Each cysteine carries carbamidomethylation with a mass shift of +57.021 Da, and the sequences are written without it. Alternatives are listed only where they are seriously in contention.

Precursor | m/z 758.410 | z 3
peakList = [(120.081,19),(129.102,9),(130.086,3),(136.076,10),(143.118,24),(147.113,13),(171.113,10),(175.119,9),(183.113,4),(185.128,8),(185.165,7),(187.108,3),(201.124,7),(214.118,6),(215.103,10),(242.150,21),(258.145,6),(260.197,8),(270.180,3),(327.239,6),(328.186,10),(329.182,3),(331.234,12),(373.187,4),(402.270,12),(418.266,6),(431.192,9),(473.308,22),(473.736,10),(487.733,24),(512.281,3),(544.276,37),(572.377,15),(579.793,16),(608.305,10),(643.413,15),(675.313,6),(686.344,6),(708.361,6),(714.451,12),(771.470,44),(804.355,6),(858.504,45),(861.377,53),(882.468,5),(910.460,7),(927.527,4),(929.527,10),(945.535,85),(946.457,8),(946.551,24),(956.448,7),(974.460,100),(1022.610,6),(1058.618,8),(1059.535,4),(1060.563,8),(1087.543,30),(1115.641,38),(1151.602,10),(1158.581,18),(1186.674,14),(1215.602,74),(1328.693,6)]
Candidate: RLM[Oxidation]EEEGILAGISSGAAVAAALK (confidence 0.99)
Modified residues: oxidation on M3
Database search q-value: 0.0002
Neutral mass: 2272.208 Da
Order taken from the database: R1-E5
Annotated peaks:
b(8)	974.460
y(11)	945.535
b(11)	1215.602
b(7)	861.377
y(10)	858.504
y(9)	771.470
y(13)	1115.641
b(9)++	544.276
b(9)	1087.543
b(8)++	487.733
internal-GI-CO	143.118
y(5)	473.308
internal-LAG	242.150
b(10)	1158.581
b(10)++	579.793
y(7)	643.413
y(6)	572.377
y(14)	1186.674
y(1)	147.113
y(8)	714.451
y(3)	331.234
y(4)	402.270
b(11)-CH4SO	1151.602
internal-GI	171.113
b(11)++	608.305
b(7)++	431.192
y(1)-H2O	129.102
y(2)	260.197
y(12)	1058.618
internal-LA	185.128
internal-IS	201.124
b(8)-H2O	956.448
b(8)-CH4SO	910.460
internal-GIS	258.145
b(5)	675.313
b(6)	804.355
b(13)++	708.361
internal-AAA	214.118
b(12)	1328.693
internal-IS-H2O	183.113
y(11)-H2O	927.527
internal-AGIS	329.182
y(1)-NH3	130.086

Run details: Digestion protease: trypsin. The instrument in this experiment was Q Exactive HF.